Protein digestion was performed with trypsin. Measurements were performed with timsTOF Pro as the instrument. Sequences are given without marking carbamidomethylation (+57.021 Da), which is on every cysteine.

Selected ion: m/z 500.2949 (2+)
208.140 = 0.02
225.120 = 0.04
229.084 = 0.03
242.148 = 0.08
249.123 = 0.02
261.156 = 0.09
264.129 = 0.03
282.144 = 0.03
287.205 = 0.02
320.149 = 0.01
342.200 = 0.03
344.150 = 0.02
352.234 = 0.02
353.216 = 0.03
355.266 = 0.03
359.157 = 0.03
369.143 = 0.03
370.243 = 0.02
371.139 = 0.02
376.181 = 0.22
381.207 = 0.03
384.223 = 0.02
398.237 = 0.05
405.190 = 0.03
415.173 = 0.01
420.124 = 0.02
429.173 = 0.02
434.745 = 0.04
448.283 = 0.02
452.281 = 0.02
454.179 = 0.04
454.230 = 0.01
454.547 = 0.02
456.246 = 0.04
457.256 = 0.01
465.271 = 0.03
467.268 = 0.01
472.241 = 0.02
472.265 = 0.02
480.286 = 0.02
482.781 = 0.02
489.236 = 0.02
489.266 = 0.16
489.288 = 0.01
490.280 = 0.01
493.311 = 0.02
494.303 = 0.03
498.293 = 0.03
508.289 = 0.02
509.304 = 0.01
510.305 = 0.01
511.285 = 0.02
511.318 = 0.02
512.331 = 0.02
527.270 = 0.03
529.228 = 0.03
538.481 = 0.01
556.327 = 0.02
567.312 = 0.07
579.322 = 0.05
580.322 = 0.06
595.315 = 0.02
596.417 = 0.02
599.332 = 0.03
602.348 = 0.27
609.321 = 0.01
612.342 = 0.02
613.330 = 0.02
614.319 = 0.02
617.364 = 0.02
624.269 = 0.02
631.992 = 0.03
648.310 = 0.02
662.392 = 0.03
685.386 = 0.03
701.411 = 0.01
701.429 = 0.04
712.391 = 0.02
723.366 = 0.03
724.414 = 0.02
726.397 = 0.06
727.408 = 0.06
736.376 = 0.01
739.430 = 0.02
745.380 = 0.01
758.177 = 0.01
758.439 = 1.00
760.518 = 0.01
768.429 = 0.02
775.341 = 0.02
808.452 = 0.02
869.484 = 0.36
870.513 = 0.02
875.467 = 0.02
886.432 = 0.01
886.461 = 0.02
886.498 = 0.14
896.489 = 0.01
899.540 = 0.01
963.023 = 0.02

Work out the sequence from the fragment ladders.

The precursor sits at m/z 500.2949 with charge 2+, so the neutral mass is 998.575 Da.

y series, C-terminal residue first, counted from water plus a proton (19.018):
y2 261.156: +242.138 = a mass that would fit E + L/I, or K + N
y3 376.181: +115.025 = D
y4 489.266: +113.085 = L/I
y5 602.348: +113.082 = L/I
y6 701.411: +99.063 = V
y7 758.439: +57.028 = G
y8 886.498: +128.059 = Q
Spacing between the final y ion and MH+: 113.08 = L/I

b ions read from the N-terminal end; the starting point is a proton (1.007):
b2 242.148: +241.141 = a mass that would fit L/I + Q
b 398.237: +156.089 = a mass that would fit R, or G + V
b 511.318: +113.081 = L/I
b 739.430: +228.112 = a mass that would fit D + L/I, or E + V, or M + P
MH+ less water exceeds the last b ion by 242.14, corresponding to a mass that would fit E + L/I, or K + N

That gives LQGVLLD<gap 242.138>; these steps do not settle the rest. Read L as L or I.

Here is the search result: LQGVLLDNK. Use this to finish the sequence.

242.138 Da is NK, whose residues add up to 242.138.
The whole peptide comes to 998.576 Da, against 998.575 measured.

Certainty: 99%
What each peak is:
758.44 → y7
869.48 → y8-NH3
602.35 → y5
376.18 → y3
489.27 → y4
886.50 → y8
261.16 → y2
242.15 → b2
398.24 → b4
225.12 → b2-NH3
456.25 → internal-LLDN
434.75 → y8-H2O^2+
359.16 → y3-NH3
282.14 → b3-NH3
381.21 → b4-NH3
494.30 → b5-NH3
342.20 → internal-LLD
511.32 → b5
370.24 → a4
493.31 → b5-H2O
739.43 → b7
472.24 → y4-NH3
701.41 → y6